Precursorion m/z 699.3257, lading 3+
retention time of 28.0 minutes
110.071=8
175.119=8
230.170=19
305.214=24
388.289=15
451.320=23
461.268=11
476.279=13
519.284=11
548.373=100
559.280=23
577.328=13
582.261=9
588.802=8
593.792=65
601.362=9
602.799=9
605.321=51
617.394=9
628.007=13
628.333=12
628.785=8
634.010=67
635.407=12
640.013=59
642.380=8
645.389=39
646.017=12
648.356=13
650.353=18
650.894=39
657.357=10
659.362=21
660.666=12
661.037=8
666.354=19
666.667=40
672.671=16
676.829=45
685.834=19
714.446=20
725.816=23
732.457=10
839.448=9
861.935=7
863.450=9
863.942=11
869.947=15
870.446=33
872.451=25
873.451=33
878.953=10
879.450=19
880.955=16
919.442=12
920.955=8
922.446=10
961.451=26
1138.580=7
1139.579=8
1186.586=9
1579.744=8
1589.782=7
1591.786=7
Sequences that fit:
* (+304.21)-GNEPGSDRS(+79.97)PS(+79.97)PK(+304.21): 0.99
Mods: a TMTpro tag on the N-terminus, phosphorylation on S9, phosphorylation on S11 and a TMTpro tag on K13; Elemental formula: C69[13C]14H138N20[15N]4O34P2; Mass error: -3.9 ppm; Cleavages seen: 6 of 12; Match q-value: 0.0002; Protein: Isoform 5 of Regulation of nuclear pre-mRNA domain-containing protein 2 (RPRD2, Q5VT52-5); Precursor neutral mass: 2094.955 Da; Order not shown by the fragments: G1-N2, P4-D7, S9-S11
Annotation:
  548.373 y2
  593.792 b9-98^2
  605.321 b3
  666.667 precursor-98^3
  961.451 b7
  305.214 cleaved tag
  559.280 b8^2
  451.320 y1
  725.816 b11-98^2
  714.446 y4-98
  476.279 b2
  577.328 a3
  1186.586 b9-98
  617.394 y3-98

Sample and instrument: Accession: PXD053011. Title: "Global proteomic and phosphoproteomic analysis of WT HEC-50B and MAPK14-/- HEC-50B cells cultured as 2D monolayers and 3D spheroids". The sample is from Homo sapiens. Experimental condition: strain: HEC-50B; material: cells; time: 12 days culture; extract: phosphopeptides (Fe-NTA enrichment); mixed conditions: wild type and MAPK14 knockout, 2D monolayer and 3D spheroid; fraction: 4. Digestion was done with trypsin. For these measurements the instrument was Orbitrap Exploris 480 and fragmentation was done by HCD.